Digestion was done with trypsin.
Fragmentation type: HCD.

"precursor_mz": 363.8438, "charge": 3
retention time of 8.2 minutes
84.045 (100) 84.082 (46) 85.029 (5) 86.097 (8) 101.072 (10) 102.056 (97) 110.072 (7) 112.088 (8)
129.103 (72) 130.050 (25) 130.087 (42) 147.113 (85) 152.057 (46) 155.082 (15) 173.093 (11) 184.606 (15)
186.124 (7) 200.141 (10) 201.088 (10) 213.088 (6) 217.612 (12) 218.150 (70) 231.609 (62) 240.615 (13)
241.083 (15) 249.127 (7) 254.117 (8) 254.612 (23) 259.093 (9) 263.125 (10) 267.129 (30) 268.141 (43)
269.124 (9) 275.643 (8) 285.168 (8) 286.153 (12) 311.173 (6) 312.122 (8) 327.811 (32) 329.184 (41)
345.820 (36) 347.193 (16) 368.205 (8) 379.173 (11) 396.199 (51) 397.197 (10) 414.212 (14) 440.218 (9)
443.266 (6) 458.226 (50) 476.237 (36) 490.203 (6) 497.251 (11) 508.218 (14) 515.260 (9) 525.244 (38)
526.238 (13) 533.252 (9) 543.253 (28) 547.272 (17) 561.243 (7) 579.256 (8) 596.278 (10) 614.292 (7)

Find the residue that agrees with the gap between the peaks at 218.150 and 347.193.
The residue matching the gap of 129.043 is glutamate (E), residue mass 129.043.

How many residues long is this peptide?
9 residues.

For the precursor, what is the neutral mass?
Applying (m/z − 1.00728) × 3 yields 1088.510 Da.

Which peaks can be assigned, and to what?
147.113 y(1), 218.150 y(2), 347.193 y(3), 476.237 y(4), 547.272 y(5), 286.153 b(2), 414.212 b(3), 543.253 b(4), 614.292 b(5), 129.103 y(1)-H2O, 130.087 y(1)-NH3, 200.141 y(2)-H2O, 329.184 y(3)-H2O, 458.226 y(4)-H2O, 268.141 b(2)-H2O, 269.124 b(2)-NH3, 396.199 b(3)-H2O, 525.244 b(4)-H2O, 263.125 b(4)-H2O++, 596.278 b(5)-H2O, 102.056 a(1), 515.260 a(4), 173.093 internal EA-CO, 201.088 internal EA, 241.083 internal EE-H2O, 259.093 internal EE, 285.168 internal RQ, 84.045 immonium E-H2O, 84.082 immonium K-NH3, 101.072 immonium Q, 112.088 immonium R-NH3

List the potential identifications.
ERQEAEEAK
Estimated probability: 99%

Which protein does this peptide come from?
Moesin (MSN, P26038), residues 392 to 400.

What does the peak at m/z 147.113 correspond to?
That peak, m/z 147.113, is y(1): the last residue (K), charge 1+.

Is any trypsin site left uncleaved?
1: after R2.